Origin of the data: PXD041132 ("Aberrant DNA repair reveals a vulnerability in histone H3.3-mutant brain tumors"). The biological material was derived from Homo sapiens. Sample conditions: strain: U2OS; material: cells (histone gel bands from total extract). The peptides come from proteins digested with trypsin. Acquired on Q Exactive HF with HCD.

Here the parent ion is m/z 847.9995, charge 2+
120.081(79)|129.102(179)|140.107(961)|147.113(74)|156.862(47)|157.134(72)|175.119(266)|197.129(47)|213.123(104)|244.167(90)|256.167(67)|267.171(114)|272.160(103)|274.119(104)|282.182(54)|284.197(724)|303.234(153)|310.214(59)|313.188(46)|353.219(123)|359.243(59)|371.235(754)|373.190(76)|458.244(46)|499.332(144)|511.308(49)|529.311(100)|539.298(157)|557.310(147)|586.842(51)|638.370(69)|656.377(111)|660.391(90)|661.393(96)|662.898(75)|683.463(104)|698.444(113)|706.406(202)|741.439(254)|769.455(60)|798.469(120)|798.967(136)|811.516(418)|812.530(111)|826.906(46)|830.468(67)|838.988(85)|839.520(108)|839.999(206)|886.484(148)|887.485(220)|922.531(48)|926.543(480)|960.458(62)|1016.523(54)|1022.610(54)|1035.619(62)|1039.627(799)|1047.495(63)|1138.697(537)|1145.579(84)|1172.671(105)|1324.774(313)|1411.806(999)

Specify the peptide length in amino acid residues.
13 residues.

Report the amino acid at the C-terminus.
R, arginine.

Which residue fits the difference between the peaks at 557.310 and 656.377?
They sit 99.067 apart, and that matches valine (V) (residue mass 99.068).

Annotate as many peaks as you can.
y1 at 175.12; y4 at 499.33; y5 at 683.46; y6 at 811.52; y7 at 926.54; y8 at 1039.63; y9 at 1138.70; y10 2+ at 662.90; y11 at 1411.81; y11 2+ at 706.41; y12 2+ at 798.47; b2 at 284.20; b4 at 557.31; b5 at 656.38; b6 at 769.46; b10 at 1324.77; y8-NH3 at 1022.61; y8-H2O 2+ at 511.31; b2-NH3 at 267.17; b3-H2O at 353.22; b4-H2O at 539.30; b5-H2O at 638.37; a4 at 529.31; p-H2O 2+ at 838.99; internal PV at 197.13; internal K[Propionyl]S-CO at 244.17; internal K[Propionyl]S at 272.16; internal SW at 274.12; internal QK[Propionyl] at 313.19; internal SWV at 373.19; internal K[Propionyl]SW at 458.24; y12 2+ M+1 at 798.97

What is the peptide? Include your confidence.
VK[Propionyl]SWVIDQK[Propionyl]KPVR
Estimated probability: 85%
Alternatives: none

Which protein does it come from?
Obg-like ATPase 1 (OLA1, Q9NTK5), residues 189 to 201.

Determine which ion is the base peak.
Ion y11 is the peak at m/z 1411.806: the last 11 residues (SWVIDQKKPVR), charge 1+.

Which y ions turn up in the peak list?
y1, y4, y5, y6, y7, y8, y9, y10, y11 and y12.

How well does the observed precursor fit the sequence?
Theory gives m/z 848.0012; the error is then -2.1 ppm.